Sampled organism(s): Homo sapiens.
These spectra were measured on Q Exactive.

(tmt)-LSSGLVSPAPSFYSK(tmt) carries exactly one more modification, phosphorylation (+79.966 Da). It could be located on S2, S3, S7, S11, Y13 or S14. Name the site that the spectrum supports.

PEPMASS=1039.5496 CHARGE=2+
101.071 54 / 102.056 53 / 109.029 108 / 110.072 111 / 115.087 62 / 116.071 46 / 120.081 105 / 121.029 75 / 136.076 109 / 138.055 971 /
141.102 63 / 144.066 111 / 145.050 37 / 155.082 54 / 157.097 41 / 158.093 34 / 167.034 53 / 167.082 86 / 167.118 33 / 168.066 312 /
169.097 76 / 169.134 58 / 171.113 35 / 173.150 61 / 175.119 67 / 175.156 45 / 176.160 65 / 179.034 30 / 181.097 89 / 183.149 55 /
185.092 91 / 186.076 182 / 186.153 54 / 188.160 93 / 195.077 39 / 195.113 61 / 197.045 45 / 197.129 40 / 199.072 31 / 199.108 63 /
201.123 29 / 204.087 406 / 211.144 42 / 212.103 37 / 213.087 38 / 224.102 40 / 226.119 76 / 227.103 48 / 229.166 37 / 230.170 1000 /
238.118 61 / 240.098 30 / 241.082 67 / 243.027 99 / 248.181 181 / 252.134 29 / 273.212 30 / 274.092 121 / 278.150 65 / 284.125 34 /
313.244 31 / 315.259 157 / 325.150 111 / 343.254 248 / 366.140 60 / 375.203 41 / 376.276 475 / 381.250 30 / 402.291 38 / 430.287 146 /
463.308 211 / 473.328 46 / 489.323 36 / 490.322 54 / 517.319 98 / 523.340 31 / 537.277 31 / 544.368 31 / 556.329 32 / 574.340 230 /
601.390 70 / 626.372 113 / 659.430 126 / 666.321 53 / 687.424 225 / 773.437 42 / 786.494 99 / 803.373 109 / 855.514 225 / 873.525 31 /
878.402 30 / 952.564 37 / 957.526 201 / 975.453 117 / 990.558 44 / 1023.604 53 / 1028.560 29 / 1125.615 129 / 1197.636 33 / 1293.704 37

S7 accounts for b4 at 574.340, b5 at 687.424 and b6 at 786.494, which S3 cannot do. ion(s): y6 at 957.526, y7 at 1028.560 and y8 at 1125.615 | fits: S7 | does not fit: S11. The signal assigned to b2 at 430.287, b4 at 574.340 and b5 at 687.424 is compatible with S7 and not with S2. The site turns out to be S7: (tmt)-LSSGLVS(ph)PAPSFYSK(tmt).

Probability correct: 0.99
Fragment assignments:
mz,ion
230.170,intact tag
376.276,y1
343.254,b1
574.340,b4
855.514,b7-H3PO4
687.424,b5
463.308,y2
957.526,y6
315.259,a1
430.287,b2
1125.615,y8
659.430,a5
626.372,y3
136.076,imm(Y)
120.081,imm(F)
786.494,b6
517.319,b3
1023.604,b9-H3PO4
990.558,p-H3PO4++
773.437,y4
402.291,a2
1293.704,y10-H3PO4
952.564,b8-H3PO4
489.323,a3
556.329,b4-H2O
1028.560,y7